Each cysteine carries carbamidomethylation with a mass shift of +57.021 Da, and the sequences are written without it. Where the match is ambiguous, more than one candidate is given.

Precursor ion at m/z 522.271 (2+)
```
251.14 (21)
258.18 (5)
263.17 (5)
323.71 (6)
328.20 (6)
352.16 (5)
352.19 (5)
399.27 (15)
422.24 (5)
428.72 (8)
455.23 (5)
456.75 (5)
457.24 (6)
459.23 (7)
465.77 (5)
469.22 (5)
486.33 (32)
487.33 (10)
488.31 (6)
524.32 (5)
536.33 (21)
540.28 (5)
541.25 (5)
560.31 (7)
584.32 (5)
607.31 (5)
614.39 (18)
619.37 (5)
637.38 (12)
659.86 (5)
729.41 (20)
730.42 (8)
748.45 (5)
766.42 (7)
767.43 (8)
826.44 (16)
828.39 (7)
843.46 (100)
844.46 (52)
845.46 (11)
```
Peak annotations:
- y2-H2O, 258.18
- y4-NH3, 469.22
- y4, 486.33
- y4 iso1, 487.33
- b5-H2O, 540.28
- b5-NH3, 541.25
- y5, 614.39
- b6-H2O, 637.38
- y6, 729.41
- y6 iso1, 730.42
- y7-NH3, 826.44
- y7, 843.46
- y7 iso1, 844.46
Candidate sequences:
#1 TVNDQPIEK 99%
Mods: none
Formula: C44H74N12O17
Theoretical neutral mass: 1042.5295 Da
Intensity explained: 59%
Bond coverage: 4 of 8
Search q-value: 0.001
Protein: Nucleoporin NUP85 (NUP85, P46673)
Residues: 52-60
Measured neutral mass: 1042.527 Da

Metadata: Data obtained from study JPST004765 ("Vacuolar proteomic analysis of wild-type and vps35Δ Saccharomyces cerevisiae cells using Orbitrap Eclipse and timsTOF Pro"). Material from Saccharomyces cerevisiae was analysed. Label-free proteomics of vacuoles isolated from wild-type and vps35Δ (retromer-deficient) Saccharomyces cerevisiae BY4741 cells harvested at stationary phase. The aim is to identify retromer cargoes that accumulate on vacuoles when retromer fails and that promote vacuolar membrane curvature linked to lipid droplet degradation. Sample details: strain: BY4741; material: isolated vacuoles; genotype: wild type; time: stationary phase. Enzyme used for proteolysis: trypsin. Fragment tolerance: 0.5 m/z.